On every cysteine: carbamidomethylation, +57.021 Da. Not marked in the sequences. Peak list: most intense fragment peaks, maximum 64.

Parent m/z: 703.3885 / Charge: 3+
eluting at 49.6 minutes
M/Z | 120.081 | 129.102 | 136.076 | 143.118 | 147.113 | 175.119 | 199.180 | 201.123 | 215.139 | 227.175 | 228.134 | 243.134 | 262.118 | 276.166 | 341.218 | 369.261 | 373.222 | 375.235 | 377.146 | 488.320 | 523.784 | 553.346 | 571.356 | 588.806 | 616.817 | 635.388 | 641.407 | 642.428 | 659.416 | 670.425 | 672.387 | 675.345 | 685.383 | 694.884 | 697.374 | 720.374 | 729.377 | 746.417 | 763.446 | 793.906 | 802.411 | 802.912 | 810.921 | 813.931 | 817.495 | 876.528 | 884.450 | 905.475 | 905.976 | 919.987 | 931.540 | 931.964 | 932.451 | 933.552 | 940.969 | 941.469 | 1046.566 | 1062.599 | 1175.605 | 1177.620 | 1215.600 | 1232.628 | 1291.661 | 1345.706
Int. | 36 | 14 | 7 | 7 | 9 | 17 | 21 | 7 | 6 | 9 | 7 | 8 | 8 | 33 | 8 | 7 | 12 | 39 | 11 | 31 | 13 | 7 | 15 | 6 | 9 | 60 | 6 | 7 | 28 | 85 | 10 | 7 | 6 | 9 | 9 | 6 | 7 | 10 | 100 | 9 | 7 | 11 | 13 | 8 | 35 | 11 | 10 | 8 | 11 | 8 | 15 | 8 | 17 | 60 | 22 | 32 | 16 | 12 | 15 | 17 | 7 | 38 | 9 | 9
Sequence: RIVTTVFNDEGIQFLVTR (very strong, 99%)
Monoisotopic mass: 2107.1426 Da
Precursor error: +0.5 ppm
Share of listed intensity explained: 72%
Precursor neutral mass: 2107.144 Da
Residues the ladder does not order: R1-I2
Ion assignments:
m/z 120.081: immonium F
m/z 175.119: y1
m/z 201.123: int VT
m/z 262.118: int FN
m/z 276.166: y2
m/z 369.261: b3
m/z 373.222: y6-18^2
m/z 375.235: y3
m/z 377.146: int FND
m/z 488.320: y4
m/z 523.784: b9^2
m/z 553.346: b5-18
m/z 571.356: b5
m/z 616.817: b11^2
m/z 635.388: y5
m/z 642.428: a6
m/z 670.425: b6
m/z 746.417: y6-17
m/z 763.446: y6
m/z 802.411: b14-17^2
m/z 802.912: b14-17^2 M+1
m/z 810.921: b14^2
m/z 817.495: b7
m/z 876.528: y7
m/z 919.987: y16^2
m/z 931.540: b8
m/z 933.552: y8
m/z 1046.566: b9
m/z 1062.599: y9
m/z 1175.605: b10
m/z 1177.620: y10
m/z 1215.600: b11-17
m/z 1232.628: b11
m/z 1291.661: y11
m/z 1345.706: b12

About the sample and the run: Conditions of this sample: run type: standard. The peptide ions were fragmented by HCD. Source: synthetic peptides.